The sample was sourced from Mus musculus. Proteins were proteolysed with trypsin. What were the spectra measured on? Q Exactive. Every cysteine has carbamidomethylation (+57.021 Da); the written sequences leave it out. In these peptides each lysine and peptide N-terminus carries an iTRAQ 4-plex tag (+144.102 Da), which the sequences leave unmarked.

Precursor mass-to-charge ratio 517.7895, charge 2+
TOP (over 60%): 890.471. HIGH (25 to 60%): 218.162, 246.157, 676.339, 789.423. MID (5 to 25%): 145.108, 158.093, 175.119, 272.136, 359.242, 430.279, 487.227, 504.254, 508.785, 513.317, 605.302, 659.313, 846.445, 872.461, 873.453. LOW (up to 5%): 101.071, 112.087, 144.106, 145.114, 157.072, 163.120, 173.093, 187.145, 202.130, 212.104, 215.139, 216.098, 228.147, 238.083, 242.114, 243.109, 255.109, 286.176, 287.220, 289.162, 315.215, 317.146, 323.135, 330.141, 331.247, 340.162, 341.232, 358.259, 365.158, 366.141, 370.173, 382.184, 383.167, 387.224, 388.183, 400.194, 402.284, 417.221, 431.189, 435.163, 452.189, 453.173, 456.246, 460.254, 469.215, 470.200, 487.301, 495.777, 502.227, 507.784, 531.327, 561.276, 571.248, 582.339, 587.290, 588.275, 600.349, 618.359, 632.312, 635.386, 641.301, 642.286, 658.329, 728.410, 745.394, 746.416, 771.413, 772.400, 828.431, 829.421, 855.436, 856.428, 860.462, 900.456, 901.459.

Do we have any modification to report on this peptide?
No, there is none to report.

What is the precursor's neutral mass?
That works out to 1033.564 Da: (m/z − 1.00728) × 2.

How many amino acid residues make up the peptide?
8 residues long.

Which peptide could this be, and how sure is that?
TIATSQNR, probability 99%

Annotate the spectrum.
676.34  y6+
789.42  y7+
246.16  b1+
218.16  a1+
605.30  y5+
175.12  y1+
430.28  b3+
145.11  intact tag
359.24  b2+
272.14  y2-NH3+
504.25  y4+
513.32  b4-H2O+
158.09  y1-NH3+
487.23  y4-NH3+
508.79  precursor-H2O++
659.31  y6-NH3+
216.10  int(SQ)
400.19  y3-NH3+
331.25  a2+
531.33  b4+
289.16  y2+
588.28  y5-NH3+
417.22  y3+
772.40  y7-NH3+
658.33  y6-H2O+
286.18  int(IAT)
600.35  b5-H2O+
112.09  imm(R-NH3)
402.28  a3+
771.41  y7-H2O+
101.07  imm(Q)
587.29  y5-H2O+
173.09  int(AT)
341.23  b2-H2O+
618.36  b5+
330.14  int(SQN)
728.41  b6-H2O+
860.46  b7+
746.42  b6+
388.18  int(ATSQ)
243.11  int(QN)
317.15  int(TSQ)
431.19  int(TSQN)

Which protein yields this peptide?
Prohibitin-2 (Phb2, O35129), residues 263 to 270.